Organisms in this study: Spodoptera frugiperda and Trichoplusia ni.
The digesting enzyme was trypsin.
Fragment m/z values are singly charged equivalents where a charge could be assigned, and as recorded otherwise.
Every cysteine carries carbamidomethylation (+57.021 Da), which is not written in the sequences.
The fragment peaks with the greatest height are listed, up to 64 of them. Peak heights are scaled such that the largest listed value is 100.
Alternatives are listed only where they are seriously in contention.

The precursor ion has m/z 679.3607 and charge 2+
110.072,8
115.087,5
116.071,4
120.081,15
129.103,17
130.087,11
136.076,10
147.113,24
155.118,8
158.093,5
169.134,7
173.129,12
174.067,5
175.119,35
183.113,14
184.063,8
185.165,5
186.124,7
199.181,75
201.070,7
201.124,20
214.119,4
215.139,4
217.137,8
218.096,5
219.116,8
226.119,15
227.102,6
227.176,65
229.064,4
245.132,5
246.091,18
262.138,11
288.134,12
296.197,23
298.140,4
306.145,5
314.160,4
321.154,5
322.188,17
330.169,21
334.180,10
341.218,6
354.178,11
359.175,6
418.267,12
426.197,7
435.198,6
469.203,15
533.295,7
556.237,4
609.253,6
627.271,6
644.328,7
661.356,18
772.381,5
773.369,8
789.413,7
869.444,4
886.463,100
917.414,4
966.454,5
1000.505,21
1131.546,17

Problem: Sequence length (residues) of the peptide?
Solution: Peptide length = 12 residues.

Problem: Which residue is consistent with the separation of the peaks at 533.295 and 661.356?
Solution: Measured gap 128.061 versus residue mass 128.059: a match to glutamine (Q).

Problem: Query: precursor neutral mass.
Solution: 1356.707 Da, which is the difference m/z − 1.00728 multiplied by 2.

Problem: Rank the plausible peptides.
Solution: ILMNPQQDSALK
Posterior probability: 0.99
Alternatives: none close

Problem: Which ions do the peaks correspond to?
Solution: 886.46 is y8, 199.18 is a2, 227.18 is b2, 147.11 is y1, 1000.51 is y9, 661.36 is y6, 246.09 is int(MN), 129.10 is y1-H2O, 1131.55 is y10, 469.20 is int(PQQD), 226.12 is int(PQ), 418.27 is y4, 354.18 is int(PQQ), 130.09 is y1-NH3, 217.14 is int(LM-CO), 533.30 is y5, 789.41 is y7, 644.33 is y6-NH3, 627.27 is int(PQQDSA), 359.18 is int(LMN), 218.10 is int(MN-CO), 245.13 is int(LM), 772.38 is y7-NH3, 556.24 is int(PQQDS), 869.44 is y8-NH3

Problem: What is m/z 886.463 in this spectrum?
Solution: The ion observed at m/z 886.463 is y8. It represents the last 8 residues (PQQDSALK), charge 1+.

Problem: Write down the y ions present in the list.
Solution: y1, y4, y5, y6, y7, y8, y9 and y10.

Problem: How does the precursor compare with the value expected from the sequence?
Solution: Calculated m/z: 679.3608; error: -0.2 ppm.